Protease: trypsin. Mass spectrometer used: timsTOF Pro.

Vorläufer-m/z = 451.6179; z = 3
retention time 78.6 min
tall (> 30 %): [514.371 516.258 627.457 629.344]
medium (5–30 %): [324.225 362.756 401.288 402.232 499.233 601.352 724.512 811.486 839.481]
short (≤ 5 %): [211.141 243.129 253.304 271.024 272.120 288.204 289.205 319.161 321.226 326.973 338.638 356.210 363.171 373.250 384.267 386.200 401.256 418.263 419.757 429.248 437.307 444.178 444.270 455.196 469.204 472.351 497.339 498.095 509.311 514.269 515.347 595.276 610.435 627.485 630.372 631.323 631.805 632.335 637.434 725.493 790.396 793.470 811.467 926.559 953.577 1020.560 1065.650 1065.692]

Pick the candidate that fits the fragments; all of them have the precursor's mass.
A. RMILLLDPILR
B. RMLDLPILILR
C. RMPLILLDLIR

Option B.

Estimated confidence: 0.99
Fragment matches: 516.258 -> b4 | 514.371 -> y4 | 629.344 -> b5 | 627.457 -> y5 | 724.512 -> y6 | 839.481 -> b7 | 401.288 -> y3 | 811.486 -> a7 | 601.352 -> a5 | 499.233 -> b4-NH3 | 362.756 -> y6^2+ | 324.225 -> internal-LPI | 288.204 -> y2 | 497.339 -> y4-NH3 | 1065.650 -> b9 | 1065.692 -> y9 | 384.267 -> y3-NH3 | 610.435 -> y5-NH3